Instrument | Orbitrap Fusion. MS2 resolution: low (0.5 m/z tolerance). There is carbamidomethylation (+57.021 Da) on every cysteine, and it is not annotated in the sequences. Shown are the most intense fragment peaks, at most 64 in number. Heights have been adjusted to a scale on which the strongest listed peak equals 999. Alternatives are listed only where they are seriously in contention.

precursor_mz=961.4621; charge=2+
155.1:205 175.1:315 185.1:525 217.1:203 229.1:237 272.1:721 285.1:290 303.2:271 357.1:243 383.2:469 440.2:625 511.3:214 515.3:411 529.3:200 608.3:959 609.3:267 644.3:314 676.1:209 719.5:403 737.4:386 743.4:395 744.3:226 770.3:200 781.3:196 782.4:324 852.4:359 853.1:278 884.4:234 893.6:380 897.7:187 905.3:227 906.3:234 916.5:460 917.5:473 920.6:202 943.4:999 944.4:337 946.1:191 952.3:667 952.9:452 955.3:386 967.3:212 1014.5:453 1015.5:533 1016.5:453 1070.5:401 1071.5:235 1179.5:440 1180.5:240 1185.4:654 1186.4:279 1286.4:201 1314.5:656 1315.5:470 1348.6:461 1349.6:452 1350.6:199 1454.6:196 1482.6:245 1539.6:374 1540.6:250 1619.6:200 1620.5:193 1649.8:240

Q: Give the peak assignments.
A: y6 at 608.3, precursor-18^2 at 952.3, b11 at 1314.5, b10 at 1185.4, y4 at 440.2, b11 M+1 at 1315.5, y3 at 383.2, y11 at 1179.5, b4 at 515.3, b9 at 1070.5, b6 at 743.4, y7 at 737.4, b8 at 955.3, y16^2 at 893.6, b14 at 1539.6, y8 at 852.4, b5 at 644.3, b2-18 at 285.1, b10 M+1 at 1186.4, b2 at 303.2, y6 M+1 at 609.3, b14 M+1 at 1540.6, b13 at 1482.6, y11 M+1 at 1180.5, b9 M+1 at 1071.5, b16^2 or y16-18^2 at 884.4, b6 M+1 at 744.3, y5 at 511.3, y9 at 967.3, y1 at 155.1, y15 at 1619.6, b14^2 at 770.3, y15 M+1 at 1620.5

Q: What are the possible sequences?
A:
1. K[+8.0142]R[+10.0083]PDEVPDDDEPAGPMK[+8.0142] [99%]

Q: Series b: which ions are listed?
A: b2, b4, b5, b6, b8, b9, b10, b11, b13 and b14.

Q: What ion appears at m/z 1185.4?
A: m/z 1185.4 represents b10, namely the first 10 residues (KRPDEVPDDD), charge 1+.